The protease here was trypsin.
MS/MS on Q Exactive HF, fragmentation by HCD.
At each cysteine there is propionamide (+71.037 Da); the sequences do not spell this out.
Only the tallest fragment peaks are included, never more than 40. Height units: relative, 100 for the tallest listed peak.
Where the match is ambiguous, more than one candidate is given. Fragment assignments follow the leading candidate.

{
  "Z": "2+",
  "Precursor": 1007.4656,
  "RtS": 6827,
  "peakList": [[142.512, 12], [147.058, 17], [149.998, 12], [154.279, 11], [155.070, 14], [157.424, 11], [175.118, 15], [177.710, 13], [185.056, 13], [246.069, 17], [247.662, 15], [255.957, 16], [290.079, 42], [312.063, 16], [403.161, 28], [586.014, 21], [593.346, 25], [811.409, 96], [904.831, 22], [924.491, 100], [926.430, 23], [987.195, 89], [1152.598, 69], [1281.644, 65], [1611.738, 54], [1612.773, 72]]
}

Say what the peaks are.
175.118 y1 +R, 593.346 y5, 811.409 y7 +SM, 924.491 y8 +L, 1152.598 y10 +DI, 1281.644 y11 +E, 1611.738 y14 +SNE, 290.079 b2 +CD, 403.161 b3 +L, 147.058 a1

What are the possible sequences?
CDLSNEEDILSMFSAIR
Estimated confidence: almost certain

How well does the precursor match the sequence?
theoretical_mz=1007.4664; error=-0.8 ppm.

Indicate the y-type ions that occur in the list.
y1, y5, y7, y8, y10, y11 and y14.